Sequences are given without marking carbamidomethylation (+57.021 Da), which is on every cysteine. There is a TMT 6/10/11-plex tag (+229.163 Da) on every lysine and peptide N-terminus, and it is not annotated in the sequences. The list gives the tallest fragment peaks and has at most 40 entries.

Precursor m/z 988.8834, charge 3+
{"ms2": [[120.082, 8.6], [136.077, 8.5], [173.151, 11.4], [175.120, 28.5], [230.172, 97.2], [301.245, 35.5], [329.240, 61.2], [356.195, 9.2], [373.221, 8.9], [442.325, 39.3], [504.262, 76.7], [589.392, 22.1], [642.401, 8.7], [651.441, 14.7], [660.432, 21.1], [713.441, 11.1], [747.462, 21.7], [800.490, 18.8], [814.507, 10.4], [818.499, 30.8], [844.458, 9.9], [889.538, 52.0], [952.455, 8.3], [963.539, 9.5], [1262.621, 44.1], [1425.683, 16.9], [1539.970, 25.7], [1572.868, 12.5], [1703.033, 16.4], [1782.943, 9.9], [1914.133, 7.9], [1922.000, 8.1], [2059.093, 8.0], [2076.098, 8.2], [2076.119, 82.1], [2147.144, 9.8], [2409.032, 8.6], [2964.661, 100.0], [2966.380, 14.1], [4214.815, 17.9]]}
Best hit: VIFASAAPPVKYPNVYGIDMPTR
Confidence in the match: 0.99
Modified residues: only the fixed ones; Formula: C133[13C]8H220N30[15N]2O35S; Calculated mass: 2963.6349 Da; Cleavages seen: 15 of 22; Protein: Amidophosphoribosyltransferase (purF, Q0K8I2); Species: Cupriavidus necator; Residues whose order the peaks leave open: P8-V10, P13-N14, Y16-D19, P21-T22
Ion assignments: [(2964.661, "p"), (230.172, "cleaved tag"), (2076.119, "y16"), (504.262, "y4"), (329.240, "b1"), (889.538, "b7"), (1262.621, "y11"), (442.325, "b2"), (301.245, "a1"), (818.499, "b6"), (175.120, "y1"), (1539.970, "b11"), (589.392, "b3"), (747.462, "b5"), (660.432, "b4"), (800.490, "b6-H2O"), (1425.683, "y12"), (1703.033, "b12"), (651.441, "internal-PPVK"), (814.507, "internal-PPVKY"), (1782.943, "y13"), (2147.144, "y17"), (356.195, "y3-NH3"), (373.221, "y3"), (120.082, "imm(F)"), (136.077, "imm(Y)"), (952.455, "y8"), (2059.093, "y16-NH3"), (1914.133, "b14")]

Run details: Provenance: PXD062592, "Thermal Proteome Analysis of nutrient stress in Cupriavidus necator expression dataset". This one is from Cupriavidus necator H16. Sample conditions: strain: H16; material: cells. The digest was prepared with trypsin. Instrument = Q Exactive. Peaks come from MaxQuant's processed lists, in which most multiply charged fragments are given as 1+.